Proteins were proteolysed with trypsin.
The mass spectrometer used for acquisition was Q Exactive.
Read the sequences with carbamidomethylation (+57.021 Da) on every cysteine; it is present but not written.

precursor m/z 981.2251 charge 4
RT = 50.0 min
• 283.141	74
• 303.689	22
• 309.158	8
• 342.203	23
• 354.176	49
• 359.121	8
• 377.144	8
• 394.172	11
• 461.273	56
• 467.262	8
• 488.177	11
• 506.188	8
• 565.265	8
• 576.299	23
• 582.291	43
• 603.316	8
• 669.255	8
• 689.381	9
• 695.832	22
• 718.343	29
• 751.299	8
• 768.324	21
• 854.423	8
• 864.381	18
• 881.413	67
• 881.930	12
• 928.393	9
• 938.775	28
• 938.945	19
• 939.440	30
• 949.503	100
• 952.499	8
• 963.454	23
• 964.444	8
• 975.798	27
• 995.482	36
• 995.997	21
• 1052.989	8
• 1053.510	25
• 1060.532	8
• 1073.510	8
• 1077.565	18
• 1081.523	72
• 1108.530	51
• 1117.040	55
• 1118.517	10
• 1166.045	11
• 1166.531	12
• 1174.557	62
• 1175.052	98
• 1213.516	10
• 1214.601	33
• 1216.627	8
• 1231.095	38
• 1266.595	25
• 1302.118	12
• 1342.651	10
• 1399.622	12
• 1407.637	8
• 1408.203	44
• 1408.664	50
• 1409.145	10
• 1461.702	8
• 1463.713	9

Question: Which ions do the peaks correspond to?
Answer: y4 461.27, y5 576.30, y6 689.38, y8 949.50, y9 1077.57, y10 1214.60, y11 1342.65, y16++ 938.95, y17++ 995.48, y18++ 1052.99, y19++ 1081.52, y20++ 1117.04, y21++ 1174.56, y22++ 1231.10, y23++ 1266.60, y24++ 1302.12, y26+++ 938.78, b3 342.20, b5 603.32, b6 718.34, b7 881.41, b9 1108.53, b13 1461.70, y9-NH3 1060.53, y21-NH3++ 1166.05, b7-NH3 864.38, b8-NH3 963.45, int(PNA) 283.14, int(PNAA) 354.18, int(DAGD) 359.12, int(FND) 377.14, int(PNAAL) 467.26, int(EFND) 506.19, int(PNAALD) 582.29, y16++ M+1 939.44, y21++ M+1 1175.05

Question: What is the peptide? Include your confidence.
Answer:
#1 VIEFNDYVQPNAALDAGDLDANSFQHQPYLDSQVK	confident

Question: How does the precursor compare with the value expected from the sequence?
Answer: The deviation from the calculated m/z of 981.2196 is +5.6 ppm.

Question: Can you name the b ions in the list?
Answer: b3, b5, b6, b7, b9 and b13.

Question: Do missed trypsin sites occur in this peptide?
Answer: Count: 0.